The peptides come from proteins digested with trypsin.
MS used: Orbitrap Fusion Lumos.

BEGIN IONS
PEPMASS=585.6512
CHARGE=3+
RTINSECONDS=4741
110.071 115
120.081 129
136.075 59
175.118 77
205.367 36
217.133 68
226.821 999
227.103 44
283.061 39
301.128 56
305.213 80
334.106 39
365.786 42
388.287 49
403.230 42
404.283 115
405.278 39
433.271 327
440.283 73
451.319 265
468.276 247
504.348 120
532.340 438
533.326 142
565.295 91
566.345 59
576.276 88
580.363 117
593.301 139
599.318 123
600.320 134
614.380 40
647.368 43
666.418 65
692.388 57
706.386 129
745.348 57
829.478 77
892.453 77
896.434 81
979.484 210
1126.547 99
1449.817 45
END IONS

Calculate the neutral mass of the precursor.
Result 1753.932 Da; calc: (m/z − 1.00728) × 3.

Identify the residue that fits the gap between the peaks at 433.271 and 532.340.
The gap is 99.069, which matches valine (V), residue mass 99.068.

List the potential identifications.
(+304.21)-QVPFSGEIW(+3.99)IDR
Reliability: 90%
Alternatives: -

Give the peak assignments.
mz,ion
532.34,b2
433.27,b1
979.48,y8
593.30,y4
706.39,y5
120.08,imm F
504.35,a2
1126.55,y9
576.28,y4-NH3
305.21,intact tag
175.12,y1
892.45,y7
403.23,y3
405.28,a1

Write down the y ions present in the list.
y1, y3, y4, y5, y7, y8 and y9.